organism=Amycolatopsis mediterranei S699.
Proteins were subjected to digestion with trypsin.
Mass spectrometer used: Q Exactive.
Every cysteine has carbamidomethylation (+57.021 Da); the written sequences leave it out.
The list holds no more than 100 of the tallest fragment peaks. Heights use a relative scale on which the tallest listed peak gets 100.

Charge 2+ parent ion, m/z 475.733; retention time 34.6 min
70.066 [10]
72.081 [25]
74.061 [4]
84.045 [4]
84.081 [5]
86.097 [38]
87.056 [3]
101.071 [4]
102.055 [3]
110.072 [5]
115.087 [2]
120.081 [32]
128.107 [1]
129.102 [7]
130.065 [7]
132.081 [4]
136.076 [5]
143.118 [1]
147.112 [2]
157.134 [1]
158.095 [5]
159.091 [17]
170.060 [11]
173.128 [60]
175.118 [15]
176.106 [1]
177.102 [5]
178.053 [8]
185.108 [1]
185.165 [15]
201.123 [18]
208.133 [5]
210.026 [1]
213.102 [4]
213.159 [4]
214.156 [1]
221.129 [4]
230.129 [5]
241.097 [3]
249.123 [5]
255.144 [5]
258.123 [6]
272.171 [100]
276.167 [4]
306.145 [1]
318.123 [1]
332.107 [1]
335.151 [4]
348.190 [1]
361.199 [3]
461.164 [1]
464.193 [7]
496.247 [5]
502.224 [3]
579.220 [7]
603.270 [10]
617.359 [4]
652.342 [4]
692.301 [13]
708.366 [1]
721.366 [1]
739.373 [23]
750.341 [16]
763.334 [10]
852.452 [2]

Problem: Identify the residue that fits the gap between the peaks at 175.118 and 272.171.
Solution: Spacing 97.053 -> proline (P), residue mass 97.053.

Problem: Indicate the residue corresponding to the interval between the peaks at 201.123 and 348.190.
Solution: Gap 147.067: phenylalanine (F), residue mass 147.068.

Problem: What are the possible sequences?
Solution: SLFTDDPR
Probability: 0.99

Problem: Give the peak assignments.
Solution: 272.171 = y2; 173.128 = a2; 86.097 = Imm-L/I; 120.081 = Imm-F; 201.123 = b2; 750.341 = y6; 175.118 = y1; 70.066 = Imm-P; 603.270 = y5; 158.095 = y1-17; 255.144 = y2-17; 249.123 = FT internal; 221.129 = FT-28 internal; 74.061 = Imm-T; 502.224 = y4; 348.190 = b3; 332.107 = TDD internal
Likely also present: VLSGVSSFR (2+, m/z 476.27): 213.159 = b2; 496.247 = y4; 652.342 = y6; 739.373 = y7; 852.452 = y8